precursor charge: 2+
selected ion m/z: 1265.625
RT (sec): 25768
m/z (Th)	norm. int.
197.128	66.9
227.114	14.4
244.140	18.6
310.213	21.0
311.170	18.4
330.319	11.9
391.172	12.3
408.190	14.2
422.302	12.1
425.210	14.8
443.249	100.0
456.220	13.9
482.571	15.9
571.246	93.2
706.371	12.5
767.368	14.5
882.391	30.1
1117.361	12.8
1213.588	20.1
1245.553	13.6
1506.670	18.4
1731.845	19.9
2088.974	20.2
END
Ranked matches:
- SRPDDPVDFLAEYLLQNNPVID [probable]
Chemical formula: C113H172N28O38
Calculated monoisotopic mass: 2529.2387 Da
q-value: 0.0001
Explained peaks: y4 (443.249) | b2 (244.140) | b4 (456.220) | b5 (571.246) | b7 (767.368) | b8 (882.391) | b11 (1213.588) | b15 (1731.845) | b2-NH3 (227.114) | int PV (197.128) | int PVI (310.213) | int NPV (311.170)

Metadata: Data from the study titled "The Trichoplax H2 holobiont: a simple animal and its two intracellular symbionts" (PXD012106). Derived from Trichoplax sp. H2. Sample details: material: whole animals. Proteolysis: trypsin. Instrument = Q Exactive; fragmentation = HCD.